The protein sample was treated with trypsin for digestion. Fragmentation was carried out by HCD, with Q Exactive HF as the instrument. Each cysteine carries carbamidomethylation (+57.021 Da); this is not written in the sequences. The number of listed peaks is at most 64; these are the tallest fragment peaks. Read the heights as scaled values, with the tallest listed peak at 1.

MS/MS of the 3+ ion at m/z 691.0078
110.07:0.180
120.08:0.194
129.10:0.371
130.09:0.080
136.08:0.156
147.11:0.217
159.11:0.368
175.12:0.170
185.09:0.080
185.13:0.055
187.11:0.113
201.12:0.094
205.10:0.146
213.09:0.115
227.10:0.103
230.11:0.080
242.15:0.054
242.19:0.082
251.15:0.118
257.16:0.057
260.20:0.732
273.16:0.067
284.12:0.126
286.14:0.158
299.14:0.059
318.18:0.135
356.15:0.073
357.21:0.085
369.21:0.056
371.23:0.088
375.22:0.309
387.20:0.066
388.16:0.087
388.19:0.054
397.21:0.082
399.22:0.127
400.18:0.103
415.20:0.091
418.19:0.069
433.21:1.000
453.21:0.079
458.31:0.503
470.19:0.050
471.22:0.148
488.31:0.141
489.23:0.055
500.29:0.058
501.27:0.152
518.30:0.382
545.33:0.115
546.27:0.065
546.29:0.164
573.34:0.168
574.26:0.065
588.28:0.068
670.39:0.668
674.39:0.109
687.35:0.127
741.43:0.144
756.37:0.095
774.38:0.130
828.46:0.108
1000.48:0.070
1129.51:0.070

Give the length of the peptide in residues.
19 residues in total.

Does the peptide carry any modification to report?
Modifications to report: none.

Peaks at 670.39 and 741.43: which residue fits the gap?
The two peaks differ by 71.04; this matches alanine (A), residue mass 71.04.

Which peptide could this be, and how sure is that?
1) SVSYHLSPEENSAPDALVR	99%

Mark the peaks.
175.12: y1 | 458.31: y4 | 573.34: y5 | 670.39: y6 | 741.43: y7 | 828.46: y8 | 187.11: b2 | 574.26: b5 | 687.35: b6 | 774.38: b7 | 1000.48: b9 | 1129.51: b10 | 257.16: y2-NH3 | 756.37: b7-H2O | 159.11: a2 | 546.27: a5 | 284.12: int(APD) | 356.15: int(PEE) | 388.16: int(SYH) | 397.21: int(PDAL) | 399.22: int(DALV) | 470.19: int(PEEN) | 110.07: imm(H) | 136.08: imm(Y)

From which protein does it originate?
Protein phosphatase 1 regulatory subunit 16A (Ppp1r16a, Q923M0), residues 430 to 448; the same sequence is also encoded elsewhere (other genes: 1).

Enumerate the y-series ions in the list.
y1, y4, y5, y6, y7 and y8.

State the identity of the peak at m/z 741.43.
The identity of the m/z 741.43 peak is y7: the last 7 residues (APDALVR), charge 1+.